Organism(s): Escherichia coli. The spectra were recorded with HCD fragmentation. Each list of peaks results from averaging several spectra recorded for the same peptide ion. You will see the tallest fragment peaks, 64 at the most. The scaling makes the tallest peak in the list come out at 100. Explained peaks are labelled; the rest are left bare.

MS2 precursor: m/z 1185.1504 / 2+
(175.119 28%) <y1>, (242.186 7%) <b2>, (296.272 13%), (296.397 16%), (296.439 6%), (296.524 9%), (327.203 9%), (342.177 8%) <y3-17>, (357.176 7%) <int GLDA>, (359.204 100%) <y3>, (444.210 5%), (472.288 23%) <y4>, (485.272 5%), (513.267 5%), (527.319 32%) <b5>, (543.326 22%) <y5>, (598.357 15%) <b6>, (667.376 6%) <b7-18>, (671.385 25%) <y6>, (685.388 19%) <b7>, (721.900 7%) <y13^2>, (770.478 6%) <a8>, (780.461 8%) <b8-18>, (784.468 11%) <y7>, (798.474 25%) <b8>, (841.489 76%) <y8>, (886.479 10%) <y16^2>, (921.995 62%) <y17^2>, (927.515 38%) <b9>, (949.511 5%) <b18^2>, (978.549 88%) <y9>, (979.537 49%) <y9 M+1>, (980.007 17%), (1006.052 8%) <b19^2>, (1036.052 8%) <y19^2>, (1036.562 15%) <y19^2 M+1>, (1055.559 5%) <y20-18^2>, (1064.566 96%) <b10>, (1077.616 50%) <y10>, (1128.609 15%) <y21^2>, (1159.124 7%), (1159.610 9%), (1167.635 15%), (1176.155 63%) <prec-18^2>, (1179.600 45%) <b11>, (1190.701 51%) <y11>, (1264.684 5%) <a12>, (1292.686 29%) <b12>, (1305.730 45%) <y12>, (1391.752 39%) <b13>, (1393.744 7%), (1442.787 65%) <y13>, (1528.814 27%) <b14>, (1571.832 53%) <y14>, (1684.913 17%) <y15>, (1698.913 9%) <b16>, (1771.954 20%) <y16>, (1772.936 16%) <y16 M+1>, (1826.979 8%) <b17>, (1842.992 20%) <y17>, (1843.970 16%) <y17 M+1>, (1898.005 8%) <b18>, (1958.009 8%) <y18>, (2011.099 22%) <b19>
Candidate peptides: {"LKGLDASIEHDIVHGLQALPSR": "secure"}
Molecular formula: C104H173N31O32 | Source protein: Glutamine--fructose-6-phosphate aminotransferase [isomerizing] (glmS, P17169) | Species: Escherichia coli